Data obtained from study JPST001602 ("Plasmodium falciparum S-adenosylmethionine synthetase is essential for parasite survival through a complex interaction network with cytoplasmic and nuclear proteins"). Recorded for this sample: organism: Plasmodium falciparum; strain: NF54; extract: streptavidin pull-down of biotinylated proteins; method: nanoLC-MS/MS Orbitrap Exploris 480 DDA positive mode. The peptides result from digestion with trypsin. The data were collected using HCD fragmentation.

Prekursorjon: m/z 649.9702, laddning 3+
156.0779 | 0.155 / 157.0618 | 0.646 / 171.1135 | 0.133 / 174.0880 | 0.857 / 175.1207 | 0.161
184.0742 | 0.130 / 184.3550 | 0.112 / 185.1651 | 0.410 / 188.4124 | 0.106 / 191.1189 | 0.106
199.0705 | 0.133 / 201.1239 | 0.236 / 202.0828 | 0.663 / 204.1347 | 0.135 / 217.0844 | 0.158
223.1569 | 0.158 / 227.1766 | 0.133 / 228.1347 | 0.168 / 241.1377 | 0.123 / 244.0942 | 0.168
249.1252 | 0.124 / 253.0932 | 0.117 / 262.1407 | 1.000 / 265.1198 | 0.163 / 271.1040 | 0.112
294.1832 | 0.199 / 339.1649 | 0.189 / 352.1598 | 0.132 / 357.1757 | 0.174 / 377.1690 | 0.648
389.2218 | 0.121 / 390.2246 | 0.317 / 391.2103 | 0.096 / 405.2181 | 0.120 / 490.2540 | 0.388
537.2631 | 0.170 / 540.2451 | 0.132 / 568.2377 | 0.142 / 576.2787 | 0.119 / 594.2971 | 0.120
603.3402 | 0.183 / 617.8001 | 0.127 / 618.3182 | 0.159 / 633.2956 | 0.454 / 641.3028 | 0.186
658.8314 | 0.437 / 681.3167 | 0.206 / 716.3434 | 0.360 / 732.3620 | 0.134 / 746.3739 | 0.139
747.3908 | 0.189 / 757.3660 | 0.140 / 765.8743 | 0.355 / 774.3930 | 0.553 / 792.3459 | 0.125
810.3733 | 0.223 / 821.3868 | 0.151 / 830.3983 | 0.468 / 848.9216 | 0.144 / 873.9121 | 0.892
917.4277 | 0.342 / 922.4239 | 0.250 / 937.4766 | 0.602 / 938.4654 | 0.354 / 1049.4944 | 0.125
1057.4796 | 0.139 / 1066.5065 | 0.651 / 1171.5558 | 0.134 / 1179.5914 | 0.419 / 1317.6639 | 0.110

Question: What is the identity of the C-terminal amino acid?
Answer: Lysine, written K.

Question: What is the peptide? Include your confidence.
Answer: NSSEVDHLEYGNLLDDK [99%]

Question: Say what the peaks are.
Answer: {"a2": 174.09, "b2-H2O": 184.07, "internal SE-H2O": 199.07, "b2": 202.08, "internal SE": 217.08, "internal LL": 227.18, "internal NL": 228.13, "internal DH": 253.09, "y2": 262.14, "b3-H2O": 271.10, "internal VDH": 352.16, "y3": 377.17, "y4": 490.25, "y5": 603.34, "y11 2+": 658.83, "y12 2+": 716.34, "y7-NH3": 757.37, "y13 2+": 765.87, "y7": 774.39, "y14-H2O 2+": 821.39, "y14 2+": 830.40, "y15 2+": 873.91, "y16 2+": 917.43, "y8": 937.48, "y9-NH3": 1049.49, "y9": 1066.51, "y10": 1179.59}

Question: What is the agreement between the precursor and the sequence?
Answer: Referenced to the computed m/z of 649.9692, the error is +1.5 ppm.

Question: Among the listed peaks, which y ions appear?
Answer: y2, y3, y4, y5, y7, y8, y9, y10, y11, y12, y13, y14, y15 and y16.

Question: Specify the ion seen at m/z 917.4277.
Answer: mz=917.4277; ion=y16 2+; description=the last 16 residues (SSEVDHLEYGNLLDDK), charge 2+